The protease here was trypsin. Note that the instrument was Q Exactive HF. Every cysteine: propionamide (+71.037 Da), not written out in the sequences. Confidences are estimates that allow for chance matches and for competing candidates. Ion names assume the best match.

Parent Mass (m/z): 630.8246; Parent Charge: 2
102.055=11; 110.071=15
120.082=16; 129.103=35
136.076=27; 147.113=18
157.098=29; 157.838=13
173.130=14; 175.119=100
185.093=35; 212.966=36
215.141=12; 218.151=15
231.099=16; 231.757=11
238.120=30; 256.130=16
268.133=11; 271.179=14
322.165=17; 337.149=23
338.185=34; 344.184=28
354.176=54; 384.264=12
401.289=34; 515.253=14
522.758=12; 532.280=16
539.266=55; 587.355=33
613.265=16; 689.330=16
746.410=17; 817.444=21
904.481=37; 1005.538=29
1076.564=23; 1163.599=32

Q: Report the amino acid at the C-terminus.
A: Arginine (R).

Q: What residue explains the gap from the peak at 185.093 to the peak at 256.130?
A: The match is alanine (A): gap 71.037, residue mass 71.037.

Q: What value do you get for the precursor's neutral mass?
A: 1259.635 Da, obtained as 2 × (m/z − 1.00728).

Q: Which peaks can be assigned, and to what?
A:
y(1) +R: 175.119
y(4) +ELD: 532.280
y(6) +TL: 746.410
y(7) +A: 817.444
y(8) +S: 904.481
y(9) +T: 1005.538
y(10) +A: 1076.564
y(11) +S: 1163.599
b(2) +PS: 185.093
b(3) +A: 256.130
b(6) +TSA: 515.253
b(3)-H2O: 238.120
a(2): 157.098
internal TL: 215.141
internal TLE: 344.184
imm(E): 102.055

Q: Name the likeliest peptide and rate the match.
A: PSATSATLELDR (prob. 99%)

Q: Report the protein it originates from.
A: Transforming growth factor beta-1-induced transcript 1 protein (TGFB1I1, Q3MHZ4), residues 144 to 155 (not unique: other genes encoding it, 1).

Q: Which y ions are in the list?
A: y1, y4, y6, y7, y8, y9, y10 and y11.